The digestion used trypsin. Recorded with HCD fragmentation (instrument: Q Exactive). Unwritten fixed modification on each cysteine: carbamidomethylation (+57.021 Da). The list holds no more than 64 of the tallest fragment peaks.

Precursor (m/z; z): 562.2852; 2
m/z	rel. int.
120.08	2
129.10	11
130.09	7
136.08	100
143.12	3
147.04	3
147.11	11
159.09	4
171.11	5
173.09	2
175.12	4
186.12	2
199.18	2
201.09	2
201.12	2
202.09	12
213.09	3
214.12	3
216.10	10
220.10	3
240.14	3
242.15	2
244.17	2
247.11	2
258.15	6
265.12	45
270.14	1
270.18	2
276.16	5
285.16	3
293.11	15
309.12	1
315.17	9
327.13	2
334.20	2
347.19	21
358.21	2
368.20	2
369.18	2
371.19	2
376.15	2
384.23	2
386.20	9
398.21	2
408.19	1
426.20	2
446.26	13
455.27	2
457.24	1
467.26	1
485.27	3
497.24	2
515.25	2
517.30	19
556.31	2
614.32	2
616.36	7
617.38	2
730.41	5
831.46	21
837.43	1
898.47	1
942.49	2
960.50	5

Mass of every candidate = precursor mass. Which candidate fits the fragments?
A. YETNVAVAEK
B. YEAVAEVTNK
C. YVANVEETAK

Answer: A

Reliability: very high, 99%
Annotation: 129.10 (y1-H2O); 130.09 (y1-NH3); 136.08 (Y immonium); 143.12 (internal VA-CO); 147.11 (y1); 171.11 (internal VA); 173.09 (internal AE-CO); 186.12 (internal NV-CO); 201.09 (internal AE); 214.12 (internal NV); 216.10 (internal TN); 242.15 (internal AVA); 258.15 (y2-H2O); 265.12 (a2); 270.18 (internal VAV); 276.16 (y2); 285.16 (internal NVA); 293.11 (b2); 315.17 (internal TNV); 347.19 (y3); 371.19 (internal AVAE); 376.15 (b3-H2O); 384.23 (internal NVAV); 386.20 (internal TNVA); 446.26 (y4); 517.30 (y5); 616.36 (y6); 730.41 (y7); 831.46 (y8); 942.49 (y9-H2O); 960.50 (y9)